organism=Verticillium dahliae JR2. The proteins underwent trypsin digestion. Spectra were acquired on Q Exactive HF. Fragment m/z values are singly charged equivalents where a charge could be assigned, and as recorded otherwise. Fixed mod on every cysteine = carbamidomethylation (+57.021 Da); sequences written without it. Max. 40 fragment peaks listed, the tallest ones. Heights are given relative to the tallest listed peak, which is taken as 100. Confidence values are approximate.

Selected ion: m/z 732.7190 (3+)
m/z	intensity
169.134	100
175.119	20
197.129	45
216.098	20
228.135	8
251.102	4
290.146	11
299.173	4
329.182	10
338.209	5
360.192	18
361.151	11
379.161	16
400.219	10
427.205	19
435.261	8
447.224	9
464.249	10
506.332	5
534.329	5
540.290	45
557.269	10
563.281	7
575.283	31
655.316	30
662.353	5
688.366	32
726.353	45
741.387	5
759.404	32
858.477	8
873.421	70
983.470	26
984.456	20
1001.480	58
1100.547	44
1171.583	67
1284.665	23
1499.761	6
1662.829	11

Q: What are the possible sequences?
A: (-17.03)-QLLPVYSQIAVQFADLHDR (0.99)

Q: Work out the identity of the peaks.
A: 175.119 is y1+, 197.129 is a2+, 216.098 is internal-SQ, 228.135 is internal-VQ, 251.102 is internal-YS, 290.146 is y2+, 299.173 is internal-AVQ, 329.182 is internal-SQI, 338.209 is b3+, 360.192 is internal-PVY, 361.151 is internal-YSQ-H2O, 379.161 is internal-YSQ, 400.219 is internal-SQIA, 427.205 is y3+, 435.261 is b4+, 447.224 is internal-PVYS, 506.332 is a5+, 534.329 is b5+, 540.290 is y4+, 575.283 is internal-PVYSQ, 655.316 is y5+, 688.366 is internal-PVYSQI, 726.353 is y6+, 873.421 is y7+, 983.470 is y8-H2O+, 984.456 is y8-NH3+, 1001.480 is y8+, 1100.547 is y9+, 1171.583 is y10+, 1284.665 is y11+, 1499.761 is y13+, 1662.829 is y14+